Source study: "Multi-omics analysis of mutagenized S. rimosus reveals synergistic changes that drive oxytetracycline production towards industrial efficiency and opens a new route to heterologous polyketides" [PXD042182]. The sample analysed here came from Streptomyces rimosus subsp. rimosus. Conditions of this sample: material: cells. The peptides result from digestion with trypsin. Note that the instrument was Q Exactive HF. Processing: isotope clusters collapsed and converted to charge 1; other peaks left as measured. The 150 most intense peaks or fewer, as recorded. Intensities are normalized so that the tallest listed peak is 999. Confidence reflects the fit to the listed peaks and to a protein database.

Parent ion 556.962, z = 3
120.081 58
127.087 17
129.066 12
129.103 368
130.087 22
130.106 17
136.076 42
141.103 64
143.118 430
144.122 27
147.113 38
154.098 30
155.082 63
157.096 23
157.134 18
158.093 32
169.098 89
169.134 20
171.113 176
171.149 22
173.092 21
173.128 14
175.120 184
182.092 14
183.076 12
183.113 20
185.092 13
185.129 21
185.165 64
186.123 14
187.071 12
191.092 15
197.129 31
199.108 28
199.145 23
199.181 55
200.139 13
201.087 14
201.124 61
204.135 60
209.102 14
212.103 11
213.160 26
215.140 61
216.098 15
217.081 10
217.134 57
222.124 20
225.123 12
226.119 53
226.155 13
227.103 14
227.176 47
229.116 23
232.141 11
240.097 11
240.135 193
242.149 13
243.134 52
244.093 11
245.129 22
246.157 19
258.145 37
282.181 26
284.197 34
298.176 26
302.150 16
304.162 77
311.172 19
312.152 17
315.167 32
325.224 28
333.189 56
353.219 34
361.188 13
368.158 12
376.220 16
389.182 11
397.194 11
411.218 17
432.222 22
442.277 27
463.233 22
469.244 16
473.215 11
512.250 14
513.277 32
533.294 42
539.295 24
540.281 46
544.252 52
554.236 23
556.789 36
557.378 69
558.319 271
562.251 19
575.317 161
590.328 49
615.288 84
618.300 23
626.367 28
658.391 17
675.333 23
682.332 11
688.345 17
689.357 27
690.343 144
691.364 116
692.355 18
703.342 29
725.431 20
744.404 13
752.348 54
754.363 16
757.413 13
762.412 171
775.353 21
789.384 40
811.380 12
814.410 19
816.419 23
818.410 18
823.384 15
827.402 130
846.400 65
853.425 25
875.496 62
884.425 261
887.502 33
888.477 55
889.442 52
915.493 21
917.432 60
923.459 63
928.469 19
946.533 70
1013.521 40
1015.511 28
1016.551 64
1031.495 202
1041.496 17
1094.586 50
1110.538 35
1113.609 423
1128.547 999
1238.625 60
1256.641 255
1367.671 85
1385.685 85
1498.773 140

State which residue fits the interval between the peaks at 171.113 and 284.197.
The match is leucine or isoleucine (L/I): gap 113.084, residue mass 113.084.

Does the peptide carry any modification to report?
No.

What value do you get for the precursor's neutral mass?
Neutral mass = 3 × (m/z − 1.00728) = 1667.864 Da.

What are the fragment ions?
175.120 y1, 246.157 y2, 333.189 y3, 575.317 y5, 690.343 y6, 827.402 y7, 884.425 y8, 1031.495 y9, 1128.547 y10, 1256.641 y11, 1385.685 y12, 1498.773 y13, 171.113 b2, 284.197 b3, 158.093 y1-NH3, 1110.538 y10-H2O, 1238.625 y11-H2O, 1367.671 y12-H2O, 143.118 a2, 185.165 VI-CO internal, 213.160 VI internal, 215.140 IE-CO internal, 217.081 ES internal, 217.134 PF-CO internal, 225.123 IE-H2O internal, 226.155 KP internal, 240.135 EK-H2O internal, 243.134 IE internal, 245.129 PF internal, 258.145 EK internal, 302.150 PFG internal, 554.236 PFGHD internal, 120.081 immonium F, 144.122 a2 isotope

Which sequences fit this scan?
1. AVIEKPFGHDLESAR: 99%

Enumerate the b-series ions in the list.
b2 and b3.

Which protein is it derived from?
Glucose-6-phosphate 1-dehydrogenase (zwf, A0ABY3ZA83), residues 165 to 179.

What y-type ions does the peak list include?
y1, y2, y3, y5, y6, y7, y8, y9, y10, y11, y12 and y13.